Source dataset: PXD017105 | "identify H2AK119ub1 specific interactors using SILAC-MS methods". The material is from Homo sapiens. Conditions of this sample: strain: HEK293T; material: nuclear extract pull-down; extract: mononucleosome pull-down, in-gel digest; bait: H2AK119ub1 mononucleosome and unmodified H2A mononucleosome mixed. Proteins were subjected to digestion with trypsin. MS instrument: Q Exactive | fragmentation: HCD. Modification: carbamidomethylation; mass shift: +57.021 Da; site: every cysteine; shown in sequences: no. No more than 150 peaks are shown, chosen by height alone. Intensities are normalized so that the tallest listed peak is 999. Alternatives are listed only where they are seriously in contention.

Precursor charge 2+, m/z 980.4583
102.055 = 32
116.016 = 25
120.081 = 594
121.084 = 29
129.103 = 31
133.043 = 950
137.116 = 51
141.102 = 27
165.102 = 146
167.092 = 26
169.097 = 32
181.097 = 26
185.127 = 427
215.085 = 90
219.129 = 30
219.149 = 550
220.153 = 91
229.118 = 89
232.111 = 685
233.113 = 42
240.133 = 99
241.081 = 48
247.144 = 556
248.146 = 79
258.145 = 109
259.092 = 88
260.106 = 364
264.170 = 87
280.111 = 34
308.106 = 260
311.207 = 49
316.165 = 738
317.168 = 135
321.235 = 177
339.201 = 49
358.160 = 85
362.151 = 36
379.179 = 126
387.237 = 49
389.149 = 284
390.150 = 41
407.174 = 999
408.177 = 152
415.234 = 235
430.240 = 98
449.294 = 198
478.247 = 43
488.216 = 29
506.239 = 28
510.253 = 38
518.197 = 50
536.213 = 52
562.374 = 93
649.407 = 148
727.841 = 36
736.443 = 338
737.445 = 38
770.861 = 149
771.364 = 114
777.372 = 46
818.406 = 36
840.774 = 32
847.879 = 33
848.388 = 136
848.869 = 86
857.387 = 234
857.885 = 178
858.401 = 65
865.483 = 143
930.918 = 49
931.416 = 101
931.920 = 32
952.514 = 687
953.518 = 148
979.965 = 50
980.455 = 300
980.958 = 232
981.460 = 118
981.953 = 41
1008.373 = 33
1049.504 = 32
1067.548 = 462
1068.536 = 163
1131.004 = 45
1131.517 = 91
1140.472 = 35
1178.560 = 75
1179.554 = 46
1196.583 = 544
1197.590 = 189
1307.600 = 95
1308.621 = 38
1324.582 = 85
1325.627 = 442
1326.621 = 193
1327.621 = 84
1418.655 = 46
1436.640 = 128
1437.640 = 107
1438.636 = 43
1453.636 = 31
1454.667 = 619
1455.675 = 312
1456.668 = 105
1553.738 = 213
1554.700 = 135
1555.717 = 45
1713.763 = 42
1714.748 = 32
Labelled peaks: [(185.127, "y1"), (321.235, "y2"), (449.294, "y3"), (562.374, "y4"), (649.407, "y5"), (736.443, "y6"), (865.483, "y7"), (952.514, "y8"), (1067.548, "y9"), (1196.583, "y10"), (1325.627, "y11"), (1454.667, "y12"), (727.841, "y12++"), (1553.738, "y13"), (777.372, "y13++"), (1713.763, "y14"), (857.387, "y14++"), (930.918, "y15++"), (247.144, "b2"), (407.174, "b3"), (506.239, "b4"), (848.388, "y14-H2O++"), (848.869, "y14-NH3++"), (219.149, "a2"), (379.179, "a3"), (478.247, "a4"), (980.455, "precursor++"), (229.118, "internal VE"), (232.111, "internal CV-CO"), (241.081, "internal EE-H2O"), (259.092, "internal EE"), (260.106, "internal CV"), (280.111, "internal FC-CO"), (308.106, "internal FC"), (358.160, "internal VEE"), (389.149, "internal CVE"), (536.213, "internal FCVE"), (102.055, "Imm-E"), (120.081, "Imm-F"), (133.043, "Imm-C(cam)"), (121.084, "Imm-F iso1"), (220.153, "a2 iso1"), (233.113, "internal CV-CO iso1"), (248.146, "b2 iso1"), (390.150, "internal CVE iso1"), (408.177, "b3 iso1"), (737.445, "y6 iso1"), (857.885, "y14++ iso1"), (931.416, "y15++ iso1"), (931.920, "y15++ iso2"), (953.518, "y8 iso1"), (980.958, "precursor++ iso1"), (981.460, "precursor++ iso2"), (981.953, "precursor++ iso3"), (1197.590, "y10 iso1"), (1326.621, "y11 iso1"), (1327.621, "y11 iso2"), (1455.675, "y12 iso1"), (1456.668, "y12 iso2")]
Putative peptide: VFCVEEEDSESSLQK[Label:13C(6)15N(2)]R[Label:13C(6)15N(4)], probability 99%
Modifications: a heavy SILAC label on K15 and a heavy SILAC label on R16
Calculated mass: 1958.9010 Da
Mass error: +0.5 ppm
Explained intensity: 77%
Bond coverage: 15 of 15
Protein match: Ribosomal RNA processing protein 1 homolog B (RRP1B, Q14684)
Protein positions: 384-399
Neutral mass: 1958.902 Da